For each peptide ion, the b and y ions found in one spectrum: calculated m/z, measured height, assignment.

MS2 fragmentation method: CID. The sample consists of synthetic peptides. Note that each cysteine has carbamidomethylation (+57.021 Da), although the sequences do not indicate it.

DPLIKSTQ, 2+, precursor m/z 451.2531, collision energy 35
147.076|0.08 = y1
213.087|0.14 = b2
248.124|0.04 = y2
326.171|0.72 = b3
335.156|0.07 = y3
345.213|0.26 = y6^2
378.219|0.02 = b7^2
393.740|0.36 = y7^2
439.255|0.46 = b4
463.251|0.98 = y4
567.350|0.03 = b5
576.335|1.00 = y5
654.382|0.04 = b6
689.419|0.44 = y6
755.430|0.12 = b7

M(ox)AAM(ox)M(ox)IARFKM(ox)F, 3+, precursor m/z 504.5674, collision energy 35
219.080|0.07 = b2
313.122|0.04 = y2
408.215|0.11 = y6^2
464.757|0.11 = y7^2
538.275|0.07 = y8^2
600.290|0.11 = b10^2
611.793|0.36 = y9^2
647.311|1.00 = y10^2
682.830|0.25 = y11^2

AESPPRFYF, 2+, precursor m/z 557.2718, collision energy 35
166.086|0.05 = y1
201.087|0.17 = b2
288.119|0.14 = b3
329.150|0.05 = y2
365.190|0.02 = y5^2
413.716|0.36 = y6^2
457.232|1.00 = y7^2
474.732|0.26 = b8^2
476.218|0.03 = y3
521.753|0.05 = y8^2
632.319|0.01 = y4
638.326|0.02 = b6
729.372|0.07 = y5
785.394|0.03 = b7
826.425|0.33 = y6
913.457|0.46 = y7
948.457|0.20 = b8

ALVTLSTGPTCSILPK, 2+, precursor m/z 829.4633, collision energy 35
244.166|0.14 = y2
284.197|0.01 = b3
357.250|0.20 = y3
385.245|0.06 = b4
458.252|0.04 = y8^2
470.334|0.07 = y4
498.329|0.16 = b5
537.287|0.13 = y10^2
557.366|0.12 = y5
580.803|0.02 = y11^2
585.361|0.09 = b6
637.345|0.01 = y12^2
686.408|0.09 = b7
687.869|0.12 = y13^2
717.396|0.04 = y6
737.403|0.09 = y14^2
743.430|0.12 = b8
818.444|0.01 = y7
915.497|0.80 = y8
941.530|0.02 = b10
972.518|1.00 = y9
1073.566|0.46 = y10
1101.561|0.04 = b11
1160.598|0.81 = y11
1188.593|0.02 = b12
1273.682|0.10 = y12
1301.677|0.23 = b13
1374.730|0.07 = y13
1414.761|0.59 = b14

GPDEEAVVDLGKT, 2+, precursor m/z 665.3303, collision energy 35
248.160|0.08 = y2
270.108|0.15 = b3
305.182|0.18 = y3
366.219|0.03 = y7^2
399.151|0.15 = b4
401.737|0.03 = y8^2
418.266|0.41 = y4
466.258|0.05 = y9^2
528.194|0.36 = b5
533.293|0.95 = y5
588.293|0.26 = y11^2
599.231|0.64 = b6
605.801|0.87 = b12^2
632.361|0.95 = y6
636.820|0.64 = y12^2
698.299|1.00 = b7
731.430|0.54 = y7
797.368|0.90 = b8
802.467|0.59 = y8
912.395|0.44 = b9
931.509|0.41 = y9
1025.479|0.56 = b10
1060.552|0.10 = y10
1082.500|0.31 = b11
1175.579|0.10 = y11
1210.595|0.10 = b12

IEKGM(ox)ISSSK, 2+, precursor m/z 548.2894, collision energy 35
243.134|0.08 = b2
321.177|0.03 = y3
371.229|0.02 = b3
408.209|0.08 = y4
427.226|1.00 = y8^2
428.250|0.08 = b4
491.747|0.35 = y9^2
521.293|0.06 = y5
668.328|0.02 = y6
688.370|0.08 = b6
725.350|0.50 = y7
775.402|0.03 = b7
853.445|0.35 = y8
949.466|0.02 = b9
982.487|0.05 = y9

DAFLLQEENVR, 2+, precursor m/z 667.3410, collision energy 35
274.187|0.08 = y2
334.140|0.35 = b3
388.230|0.17 = y3
444.233|0.03 = y7^2
447.224|0.39 = b4
500.775|0.05 = y8^2
517.273|0.25 = y4
560.308|0.49 = b5
574.309|0.44 = y9^2
609.828|0.02 = y10^2
646.315|0.43 = y5
688.366|0.12 = b6
774.374|1.00 = y6
817.409|0.16 = b7
887.458|0.74 = y7
946.452|0.11 = b8
1000.542|0.27 = y8
1060.495|0.08 = b9
1147.611|0.02 = y9
1159.563|0.16 = b10

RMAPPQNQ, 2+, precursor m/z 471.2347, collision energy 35
147.076|0.05 = y1
228.623|0.01 = b4^2
261.119|0.27 = y2
288.149|0.02 = b2
359.186|1.00 = b3
398.200|0.12 = b7^2
456.239|0.22 = b4
486.231|0.06 = y4
583.283|0.75 = y5
654.321|0.05 = y6
681.350|0.50 = b6
785.361|0.02 = y7
795.393|0.12 = b7

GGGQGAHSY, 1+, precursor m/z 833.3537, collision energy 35
269.113|0.02 = y2
406.172|0.35 = y3
428.189|0.02 = b6
477.209|0.04 = y4
534.231|0.17 = y5
565.248|1.00 = b7
652.280|0.90 = b8
662.289|0.02 = y6
719.311|0.17 = y7
776.332|0.02 = y8

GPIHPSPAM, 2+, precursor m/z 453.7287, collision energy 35
150.058|0.29 = y1
221.095|0.03 = y2
268.166|0.02 = b3
318.148|0.28 = y3
343.685|0.06 = b7^2
379.203|0.47 = b8^2
405.180|0.50 = y4
425.218|0.06 = y8^2
502.233|0.51 = y5
589.309|0.26 = b6
639.292|0.07 = y6
686.362|0.04 = b7
752.376|0.03 = y7
757.399|1.00 = b8